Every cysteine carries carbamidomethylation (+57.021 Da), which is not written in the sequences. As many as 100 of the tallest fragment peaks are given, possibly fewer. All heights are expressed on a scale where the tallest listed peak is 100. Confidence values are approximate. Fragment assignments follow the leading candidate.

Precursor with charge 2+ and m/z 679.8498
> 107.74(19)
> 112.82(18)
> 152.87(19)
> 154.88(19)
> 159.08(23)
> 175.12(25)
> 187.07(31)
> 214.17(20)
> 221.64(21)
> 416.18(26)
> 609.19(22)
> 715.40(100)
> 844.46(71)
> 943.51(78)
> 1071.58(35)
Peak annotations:
175.12	y1
715.40	y6
844.46	y7
943.51	y8
1071.58	y10
187.07	b2
416.18	b5
159.08	a2
Ranking:
* DATGAVEPTDVKR (0.99)
Calculated mass: 1357.6838 Da
Source protein: Coatomer subunit alpha (ASPBRDRAFT_196184, A0A1L9UK38)
Protein positions: 410-422
Taxon: Aspergillus brasiliensis

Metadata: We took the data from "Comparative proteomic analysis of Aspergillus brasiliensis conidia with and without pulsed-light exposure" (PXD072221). Species: Aspergillus brasiliensis CBS 101740. Recorded for this sample: strain: CBS 101740; material: conidia; treatment: untreated control; dose: 0 J/cm2. The protease used was trypsin. Instrument = Q Exactive HF.